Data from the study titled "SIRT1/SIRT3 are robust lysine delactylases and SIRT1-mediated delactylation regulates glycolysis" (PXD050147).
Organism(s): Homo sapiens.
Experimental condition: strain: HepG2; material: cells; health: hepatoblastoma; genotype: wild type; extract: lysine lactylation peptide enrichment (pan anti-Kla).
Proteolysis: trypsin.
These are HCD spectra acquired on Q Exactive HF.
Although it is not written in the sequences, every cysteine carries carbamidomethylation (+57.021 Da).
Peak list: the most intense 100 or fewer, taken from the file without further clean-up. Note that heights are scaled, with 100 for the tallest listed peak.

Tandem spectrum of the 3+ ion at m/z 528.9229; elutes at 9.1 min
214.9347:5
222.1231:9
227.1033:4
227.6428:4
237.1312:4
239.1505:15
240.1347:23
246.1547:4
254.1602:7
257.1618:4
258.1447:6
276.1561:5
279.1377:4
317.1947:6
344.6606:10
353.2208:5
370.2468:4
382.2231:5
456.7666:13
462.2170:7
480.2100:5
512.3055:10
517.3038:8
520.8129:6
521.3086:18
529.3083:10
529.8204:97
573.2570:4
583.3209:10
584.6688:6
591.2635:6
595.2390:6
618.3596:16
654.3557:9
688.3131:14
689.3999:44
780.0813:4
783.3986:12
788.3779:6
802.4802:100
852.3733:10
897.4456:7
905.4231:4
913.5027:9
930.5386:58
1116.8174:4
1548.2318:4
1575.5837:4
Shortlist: {"RPK[+72.0211]EAENPEGEEK": 0.90}
Mods: lactylation on K3
Theoretical neutral mass: 1583.7427 Da
Precursor error: +2.6 ppm
Intensity explained: 17%
Protein match: Hepatoma-derived growth factor (HDGF, P51858)
Protein positions: 168-180
Neutral mass: 1583.747 Da
Order not fixed by the main ion series: R1-P2, G10-E11, E12-K13
Annotated peaks:
688.31: y6
783.40: b6
583.32: b4
344.66: y6(2+)
654.36: b5
462.22: y4
254.16: b2
897.45: b7
591.26: y5
258.14: y2-H2O
276.16: y2
227.64: b3(2+)
573.26: y5-H2O
237.13: b2-NH3